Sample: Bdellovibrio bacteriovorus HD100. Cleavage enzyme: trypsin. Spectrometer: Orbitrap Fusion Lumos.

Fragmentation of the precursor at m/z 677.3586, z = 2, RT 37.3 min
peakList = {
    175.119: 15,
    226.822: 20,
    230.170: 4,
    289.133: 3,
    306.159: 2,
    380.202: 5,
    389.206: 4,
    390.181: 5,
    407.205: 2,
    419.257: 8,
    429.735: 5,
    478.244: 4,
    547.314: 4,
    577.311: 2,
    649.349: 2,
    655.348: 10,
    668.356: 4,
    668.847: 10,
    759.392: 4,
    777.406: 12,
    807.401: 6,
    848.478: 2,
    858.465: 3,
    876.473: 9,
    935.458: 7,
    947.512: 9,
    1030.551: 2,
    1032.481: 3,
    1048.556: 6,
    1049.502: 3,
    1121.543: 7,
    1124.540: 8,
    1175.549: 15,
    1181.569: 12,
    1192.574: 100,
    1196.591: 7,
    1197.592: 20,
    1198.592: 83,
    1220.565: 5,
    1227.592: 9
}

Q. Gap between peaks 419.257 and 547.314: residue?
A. They sit 128.057 apart, and that matches glutamine (Q) (residue mass 128.059).

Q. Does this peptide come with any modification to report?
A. Yes, record a TMTpro tag on the N-terminus.

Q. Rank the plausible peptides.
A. {"[+304.2071]-NQETVATMR": "99%"}

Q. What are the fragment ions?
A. y1 = 175.119; y2-NH3 = 289.133; y2 = 306.159; y3-NH3 = 390.181; y3 = 407.205; b1 = 419.257; y4 = 478.244; b2 = 547.314; y5 = 577.311; p-H2O^2 = 668.356; p-NH3^2 = 668.847; b4-H2O = 759.392; b4 = 777.406; y7 = 807.401; a5 = 848.478; b5-H2O = 858.465; b5 = 876.473; y8 = 935.458; b6 = 947.512; b7-H2O = 1030.551; b7 = 1048.556

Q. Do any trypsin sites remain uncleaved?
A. Missed sites: 0.

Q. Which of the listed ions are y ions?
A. y1, y2, y3, y4, y5, y7 and y8.